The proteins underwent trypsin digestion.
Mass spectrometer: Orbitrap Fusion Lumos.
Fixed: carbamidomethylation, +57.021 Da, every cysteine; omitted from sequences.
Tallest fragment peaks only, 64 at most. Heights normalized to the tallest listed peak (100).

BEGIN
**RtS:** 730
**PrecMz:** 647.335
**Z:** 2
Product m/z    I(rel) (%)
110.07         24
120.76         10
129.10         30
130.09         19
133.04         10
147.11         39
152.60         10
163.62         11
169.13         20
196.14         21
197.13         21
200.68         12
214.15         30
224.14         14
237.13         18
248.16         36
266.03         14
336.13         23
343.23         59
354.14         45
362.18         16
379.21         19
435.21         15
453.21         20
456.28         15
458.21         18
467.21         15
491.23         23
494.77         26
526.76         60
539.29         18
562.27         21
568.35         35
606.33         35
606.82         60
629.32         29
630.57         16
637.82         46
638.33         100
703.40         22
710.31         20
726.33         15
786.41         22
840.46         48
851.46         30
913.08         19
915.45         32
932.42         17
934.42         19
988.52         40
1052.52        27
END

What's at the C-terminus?
K, that is, lysine.

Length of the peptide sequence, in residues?
It has 11 residues.

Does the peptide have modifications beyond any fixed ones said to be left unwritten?
Yes: oxidation on M6.

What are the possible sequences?
QIHEAM[Oxidation]PQPVK
Confidence: 0.99

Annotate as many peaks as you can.
110.07: imm H
129.10: y1-H2O
130.09: y1-NH3
147.11: y1
169.13: PV-CO internal
197.13: PV internal
214.15: a2
224.14: b2-H2O
343.23: y3
362.18: b3-NH3
379.21: b3
467.21: b8-H2O++
491.23: b4-NH3
494.77: y9-CH4SO++
526.76: y9++
562.27: b5-NH3
568.35: y5
638.33: parent-H2O++
726.33: b6
786.41: y7
851.46: y8-CH4SO
915.45: y8
934.42: b8-NH3
988.52: y9-CH4SO
1052.52: y9

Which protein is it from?
Ubiquinone biosynthesis accessory factor UbiK (ubiK, Q9KVI3), residues 13 to 23.

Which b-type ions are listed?
b3 and b6.

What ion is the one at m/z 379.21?
The ion b3 gives the peak at m/z 379.21; it corresponds to the first 3 residues (QIH), charge 1+.